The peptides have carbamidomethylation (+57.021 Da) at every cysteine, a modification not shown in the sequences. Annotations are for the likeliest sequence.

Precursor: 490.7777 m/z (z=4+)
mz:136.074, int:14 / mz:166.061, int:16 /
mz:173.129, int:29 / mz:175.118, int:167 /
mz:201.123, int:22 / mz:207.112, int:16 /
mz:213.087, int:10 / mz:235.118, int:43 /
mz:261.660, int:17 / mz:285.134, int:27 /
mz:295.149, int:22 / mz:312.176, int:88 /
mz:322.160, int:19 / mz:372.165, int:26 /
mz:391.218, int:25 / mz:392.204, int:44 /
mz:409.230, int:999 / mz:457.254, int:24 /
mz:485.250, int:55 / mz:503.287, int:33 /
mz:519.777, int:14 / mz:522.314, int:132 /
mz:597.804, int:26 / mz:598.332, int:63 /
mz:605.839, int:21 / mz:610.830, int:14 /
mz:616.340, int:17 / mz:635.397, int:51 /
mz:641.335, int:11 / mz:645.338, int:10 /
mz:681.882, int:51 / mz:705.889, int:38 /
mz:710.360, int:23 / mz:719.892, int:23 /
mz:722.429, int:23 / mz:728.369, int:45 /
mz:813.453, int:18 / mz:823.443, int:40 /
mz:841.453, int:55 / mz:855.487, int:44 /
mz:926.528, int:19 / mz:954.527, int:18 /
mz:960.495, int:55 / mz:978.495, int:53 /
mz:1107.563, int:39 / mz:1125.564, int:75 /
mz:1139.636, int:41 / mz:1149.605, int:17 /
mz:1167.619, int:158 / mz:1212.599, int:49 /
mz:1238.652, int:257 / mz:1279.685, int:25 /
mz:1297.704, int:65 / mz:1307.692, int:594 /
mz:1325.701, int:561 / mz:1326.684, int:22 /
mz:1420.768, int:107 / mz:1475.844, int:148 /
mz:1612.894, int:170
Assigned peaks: 175.118 y1, 312.176 y2, 409.230 y3, 522.314 y4, 261.660 y4²⁺, 635.397 y5, 722.429 y6, 681.882 y12²⁺, 1475.844 y13, 1612.894 y14, 616.340 y16³⁺, 201.123 b2, 485.250 b4, 598.332 b5, 855.487 b7, 1167.619 b10, 1238.652 b11, 1325.701 b12, 719.892 b13²⁺, 295.149 y2-NH3, 391.218 y3-H2O, 392.204 y3-NH3, 1149.605 b10-H2O, 610.830 b11-H2O²⁺, 1307.692 b12-H2O, 1420.768 b13-H2O, 173.129 a2, 457.254 a4, 1139.636 a10, 1297.704 a12, 235.118 int. PH, 285.134 int. FH, 372.165 int. SFH
What it could be: {"ISFHLTRPSQASILPHR": "99%"}
PTMs: none | Chemical formula: C88H142N28O23 | Calculated monoisotopic mass: 1959.0803 Da | Precursor mass error: +0.7 ppm | Explained intensity: 84% | Bonds covered: 13 of 16 | Source protein: CENP-V/GFA domain-containing protein (SMACR_06832, A0A8S8ZPA1) | Protein positions: 202-218 | Organism: Sordaria macrospora | Stretches of unproven order: T6-R7, P8-Q10

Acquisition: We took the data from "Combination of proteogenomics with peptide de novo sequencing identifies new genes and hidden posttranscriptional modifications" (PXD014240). Organism of origin: Sordaria macrospora. Conditions of this sample: strain: R19027 (wild type); genotype: wild type; genome: PRJNA391581; material: mycelium; time: 7 days; medium: BMM liquid medium; method: trypsin digestion, pH 8. Protein digestion was performed with trypsin.